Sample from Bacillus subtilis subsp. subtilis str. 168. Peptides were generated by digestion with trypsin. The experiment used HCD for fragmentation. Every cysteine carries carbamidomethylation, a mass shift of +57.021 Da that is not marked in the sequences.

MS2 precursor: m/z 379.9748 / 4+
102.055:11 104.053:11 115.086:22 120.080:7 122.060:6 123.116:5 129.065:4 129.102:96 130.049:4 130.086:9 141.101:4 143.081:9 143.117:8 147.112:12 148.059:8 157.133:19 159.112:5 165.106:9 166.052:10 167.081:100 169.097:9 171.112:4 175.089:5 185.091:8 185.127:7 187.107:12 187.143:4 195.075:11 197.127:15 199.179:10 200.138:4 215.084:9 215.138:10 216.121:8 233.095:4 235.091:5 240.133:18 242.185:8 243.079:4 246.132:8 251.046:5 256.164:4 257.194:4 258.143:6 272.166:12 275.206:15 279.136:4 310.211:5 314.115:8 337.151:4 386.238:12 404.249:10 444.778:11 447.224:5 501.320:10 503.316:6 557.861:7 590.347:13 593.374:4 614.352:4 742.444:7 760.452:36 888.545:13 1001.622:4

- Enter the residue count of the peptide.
  14 amino acid residues.

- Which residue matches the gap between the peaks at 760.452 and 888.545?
  The observed gap, 128.093, agrees with the residue mass of lysine (K), 128.095.

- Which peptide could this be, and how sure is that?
  EMAAILKGLSVEKK
P(correct): 99%

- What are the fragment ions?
  a1+ 102.06
immonium M 104.05
y1-H2O+ 129.10
y1-NH3+ 130.09
y1+ 147.11
a2+ 233.10
internal GLS-H2O 240.13
b2-H2O+ 243.08
internal AAI 256.16
y2-H2O+ 257.19
internal GLS 258.14
y2+ 275.21
b3-H2O+ 314.12
y3-H2O+ 386.24
y3+ 404.25
y8++ 444.78
y9++ 501.32
y4+ 503.32
y10++ 557.86
y5+ 590.35
y11++ 593.37
y7-H2O+ 742.44
y7+ 760.45
y8+ 888.55
y9+ 1001.62

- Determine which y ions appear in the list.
  y1, y2, y3, y4, y5, y7, y8, y9, y10 and y11.

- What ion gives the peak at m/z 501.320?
  For m/z 501.320, the assignment is y9++: the last 9 residues (LKGLSVEKK), charge 2+.